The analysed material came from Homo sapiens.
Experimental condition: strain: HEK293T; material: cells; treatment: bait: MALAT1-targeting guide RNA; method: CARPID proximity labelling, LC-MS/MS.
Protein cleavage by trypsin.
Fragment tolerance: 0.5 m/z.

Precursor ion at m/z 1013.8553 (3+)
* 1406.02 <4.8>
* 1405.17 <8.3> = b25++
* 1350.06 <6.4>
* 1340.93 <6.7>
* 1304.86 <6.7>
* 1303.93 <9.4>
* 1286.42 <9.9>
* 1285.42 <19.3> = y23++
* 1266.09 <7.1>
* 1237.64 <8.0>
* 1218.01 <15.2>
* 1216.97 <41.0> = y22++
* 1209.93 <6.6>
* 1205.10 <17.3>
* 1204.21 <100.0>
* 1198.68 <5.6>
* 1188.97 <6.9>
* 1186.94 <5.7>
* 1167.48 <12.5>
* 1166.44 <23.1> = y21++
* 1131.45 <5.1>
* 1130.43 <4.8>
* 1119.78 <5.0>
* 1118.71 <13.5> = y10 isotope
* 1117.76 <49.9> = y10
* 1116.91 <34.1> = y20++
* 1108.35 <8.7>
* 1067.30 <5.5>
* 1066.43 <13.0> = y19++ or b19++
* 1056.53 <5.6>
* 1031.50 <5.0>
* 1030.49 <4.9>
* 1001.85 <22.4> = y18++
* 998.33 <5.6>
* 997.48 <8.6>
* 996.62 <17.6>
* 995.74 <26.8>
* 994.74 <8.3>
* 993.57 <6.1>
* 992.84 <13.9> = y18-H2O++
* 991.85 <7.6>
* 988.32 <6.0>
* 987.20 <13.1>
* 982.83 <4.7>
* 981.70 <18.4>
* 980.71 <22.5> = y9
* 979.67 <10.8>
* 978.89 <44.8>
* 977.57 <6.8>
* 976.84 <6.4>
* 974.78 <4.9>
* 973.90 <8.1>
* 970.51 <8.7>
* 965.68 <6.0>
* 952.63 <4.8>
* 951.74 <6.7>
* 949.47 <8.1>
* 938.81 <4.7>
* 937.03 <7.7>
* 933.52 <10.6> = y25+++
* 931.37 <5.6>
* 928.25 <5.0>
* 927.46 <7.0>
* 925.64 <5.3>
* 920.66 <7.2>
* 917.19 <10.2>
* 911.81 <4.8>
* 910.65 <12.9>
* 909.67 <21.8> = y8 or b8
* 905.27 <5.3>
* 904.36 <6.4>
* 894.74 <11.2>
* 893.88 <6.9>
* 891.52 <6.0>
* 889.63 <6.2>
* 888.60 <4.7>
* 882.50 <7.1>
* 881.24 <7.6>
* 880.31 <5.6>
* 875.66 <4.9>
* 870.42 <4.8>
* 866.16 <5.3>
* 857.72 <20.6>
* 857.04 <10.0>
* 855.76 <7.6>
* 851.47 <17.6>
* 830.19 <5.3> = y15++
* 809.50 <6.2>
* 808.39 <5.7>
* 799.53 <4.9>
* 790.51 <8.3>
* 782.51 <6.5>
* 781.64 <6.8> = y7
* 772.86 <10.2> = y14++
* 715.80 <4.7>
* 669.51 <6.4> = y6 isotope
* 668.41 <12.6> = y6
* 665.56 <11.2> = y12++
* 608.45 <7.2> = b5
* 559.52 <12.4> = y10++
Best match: LQ(+0.98)VEHTVTEEITDVDLVHAQIHVAEGR (toss-up, 45%) / LQVEHTVTEEITDVDLVHAQIHVAEGR at M+1 (long shot, 25%) / LQVEHTVTEEITDVDLVHAQ(+0.98)IHVAEGR (long shot, 10%)
Observed mass: 3038.544 Da